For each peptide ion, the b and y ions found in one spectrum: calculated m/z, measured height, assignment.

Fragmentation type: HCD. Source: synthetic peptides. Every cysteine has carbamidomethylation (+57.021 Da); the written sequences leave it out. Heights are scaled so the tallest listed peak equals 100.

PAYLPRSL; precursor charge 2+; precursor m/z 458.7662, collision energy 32
    748.4352=100 <y6>
    819.4723=93 <y7>
    472.2878=60 <y4>
    169.0972=48 <b2>
    585.3719=33 <y5>
    332.1605=22 <b3>
    132.1019=7 <y1>
    375.2350=2 <y3>
    445.2445=2 <b4>
    219.1339=1 <y2>

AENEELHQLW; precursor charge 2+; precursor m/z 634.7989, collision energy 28
    205.0972=100 <y1>
    1064.5007=84 <b9>
    201.0870=66 <b2>
    1068.5109=60 <y8>
    951.4166=52 <b8>
    825.4254=36 <y6>
    583.2987=32 <y4>
    954.4680=20 <y7>
    696.3828=18 <y5>
    823.3581=16 <b7>
    315.1299=14 <b3>
    318.1812=14 <y2>
    476.2120=10 <b8(2+)>
    444.1725=8 <b4>
    446.2398=6 <y3>
    534.7591=6 <y8(2+)>
    573.2151=4 <b5>
    686.2991=4 <b6>
    1197.5535=4 <y9>

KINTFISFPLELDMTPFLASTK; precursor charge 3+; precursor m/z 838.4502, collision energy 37
    763.4349=100 <y7>
    951.5298=69 <b8>
    406.2296=47 <y4>
    335.1925=42 <y3>
    519.3137=42 <y5>
    147.1128=41 <y1>
    864.4825=34 <y8>
    995.5230=28 <y9>
    248.1605=23 <y2>
    1110.5499=22 <y10>
    804.4614=21 <b7>
    666.3821=17 <y6>
    604.3453=14 <b5>
    717.4294=14 <b6>
    1223.6340=12 <y11>
    242.1863=11 <b2>
    382.2211=10 <y7(2+)>
    1161.6666=10 <b10>
    1290.7092=10 <b11>
    359.2183=8 <b6(2+)>
    356.2292=7 <b3>
    302.6763=6 <b5(2+)>
    855.4446=6 <y15(2+)>